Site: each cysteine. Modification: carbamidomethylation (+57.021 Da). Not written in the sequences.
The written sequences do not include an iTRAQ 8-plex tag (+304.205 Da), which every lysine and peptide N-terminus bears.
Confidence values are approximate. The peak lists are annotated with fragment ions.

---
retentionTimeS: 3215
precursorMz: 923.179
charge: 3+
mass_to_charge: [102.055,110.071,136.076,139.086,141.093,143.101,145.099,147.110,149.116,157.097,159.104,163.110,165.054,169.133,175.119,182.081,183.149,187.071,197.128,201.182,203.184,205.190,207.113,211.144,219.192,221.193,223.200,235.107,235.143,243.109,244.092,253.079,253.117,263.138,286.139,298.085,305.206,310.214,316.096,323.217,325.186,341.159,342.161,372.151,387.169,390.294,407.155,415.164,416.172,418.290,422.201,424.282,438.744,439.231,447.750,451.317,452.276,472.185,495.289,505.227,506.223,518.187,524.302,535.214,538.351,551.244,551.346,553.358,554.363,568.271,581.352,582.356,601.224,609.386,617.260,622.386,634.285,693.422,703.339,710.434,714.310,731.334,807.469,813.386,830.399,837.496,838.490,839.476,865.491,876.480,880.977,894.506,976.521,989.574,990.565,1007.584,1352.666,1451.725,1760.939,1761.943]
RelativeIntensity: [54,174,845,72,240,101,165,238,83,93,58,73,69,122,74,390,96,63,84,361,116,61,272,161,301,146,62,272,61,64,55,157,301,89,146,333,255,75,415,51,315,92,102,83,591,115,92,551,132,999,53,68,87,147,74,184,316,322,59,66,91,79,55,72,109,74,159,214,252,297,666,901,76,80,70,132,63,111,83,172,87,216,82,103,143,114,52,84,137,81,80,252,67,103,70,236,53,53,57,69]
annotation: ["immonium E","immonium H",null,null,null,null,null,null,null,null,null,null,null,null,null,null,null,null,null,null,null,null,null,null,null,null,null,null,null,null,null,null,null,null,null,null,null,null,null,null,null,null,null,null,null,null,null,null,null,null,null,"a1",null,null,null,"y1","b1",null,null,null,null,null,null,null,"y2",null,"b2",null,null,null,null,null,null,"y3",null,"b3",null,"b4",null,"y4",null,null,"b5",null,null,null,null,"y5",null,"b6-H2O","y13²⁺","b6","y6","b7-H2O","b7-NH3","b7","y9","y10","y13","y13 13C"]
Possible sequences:
1. FVAANSLPLVVDFNHETASK (prob. 99%)
Molecular formula: C112[13C]14H199N31[15N]2O36 | Bond coverage: 15 of 19 | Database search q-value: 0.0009 | Order not fixed by the main ion series: P8-V10, D12-N14

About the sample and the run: The sample derives from Penaeus vannamei. Sample details: material: hepatopancreas; treatment: white spot syndrome virus infection; time: 12 h post infection. Proteolytic enzyme: trypsin. Measurements were performed with Q Exactive HF as the instrument.